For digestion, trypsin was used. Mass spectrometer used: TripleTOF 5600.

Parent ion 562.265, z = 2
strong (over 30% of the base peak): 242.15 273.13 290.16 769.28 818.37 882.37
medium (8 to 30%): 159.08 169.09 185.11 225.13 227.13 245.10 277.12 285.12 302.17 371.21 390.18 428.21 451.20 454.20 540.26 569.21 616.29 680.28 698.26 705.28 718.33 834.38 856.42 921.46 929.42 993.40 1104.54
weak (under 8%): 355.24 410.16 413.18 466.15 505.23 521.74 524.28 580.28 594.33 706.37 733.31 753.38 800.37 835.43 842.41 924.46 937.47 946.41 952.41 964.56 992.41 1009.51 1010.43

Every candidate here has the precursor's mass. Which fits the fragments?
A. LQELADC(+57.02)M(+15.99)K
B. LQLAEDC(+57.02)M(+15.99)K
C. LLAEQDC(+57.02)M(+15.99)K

Pick B, LQLAEDC(+57.02)M(+15.99)K. The b and y ion matches total 4 for A, 7 for B and 2 for C.

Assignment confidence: 99%
Ions assigned: y7 at 882.37, y6 at 769.28, y7-CH4SO at 818.37, b2 at 242.15, y6-CH4SO at 705.28, y5 at 698.26, y8-NH3 at 993.40, b2-NH3 at 225.13, y4 at 569.21, y2-NH3 at 277.12, b3 at 355.24, y8-H2O at 992.41, y8 at 1010.43